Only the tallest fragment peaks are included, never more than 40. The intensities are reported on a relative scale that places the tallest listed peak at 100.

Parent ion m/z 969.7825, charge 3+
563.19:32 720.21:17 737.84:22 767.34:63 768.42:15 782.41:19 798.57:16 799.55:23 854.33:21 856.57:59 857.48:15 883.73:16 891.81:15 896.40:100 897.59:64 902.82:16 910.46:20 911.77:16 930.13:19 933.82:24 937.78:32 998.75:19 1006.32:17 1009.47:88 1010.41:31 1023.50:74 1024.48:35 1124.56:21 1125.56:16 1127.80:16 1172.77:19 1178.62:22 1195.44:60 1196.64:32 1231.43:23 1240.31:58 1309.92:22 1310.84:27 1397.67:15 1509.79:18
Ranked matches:
#1 VAEQPQEQITANEASGN(deam)EIEGFSNSQK selected as M+1 - fairly confident
Mods: deamidation on N17 | Formula: C120H188N34O50 | Theoretical neutral mass: 2905.3214 Da | Matched intensity: 77% | Residues the ladder does not order: V1-Q4, P5-Q6, S15-E18, G21-F22, S23-K27
Annotated peaks: y5 (563.19), b13(2+) (720.21), y7 (767.34), y7 13C (768.42), b7 (782.41), y15(2+) (799.55), y16(2+) (856.57), y17(2+) (891.81), y8 (896.40), y8 13C (897.59), b8 (910.46), y19(2+) (998.75), y9 (1009.47), y9 13C (1010.41), b9 (1023.50), b9 13C (1024.48), b10 (1124.56), b10 13C (1125.56), y21(2+) (1127.80), b22(2+) (1172.77), b11-NH3 (1178.62), b11 (1195.44), b11 13C (1196.64), y23(2+) (1240.31), y13 (1397.67), b14 (1509.79)

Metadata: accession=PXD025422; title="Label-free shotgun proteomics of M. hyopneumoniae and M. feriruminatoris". Species in the dataset: Mesomycoplasma hyopneumoniae 232 and Mycoplasma feriruminatoris. The sample: strain: 232; material: cells; medium: Hayflick medium without glucose with 0.5% sodium pyruvate; time: 48 h growth. The digesting enzyme was trypsin. Mass spectrometer LTQ Orbitrap Velos, fragmentation CID. MS2 resolution: low (0.5 m/z tolerance).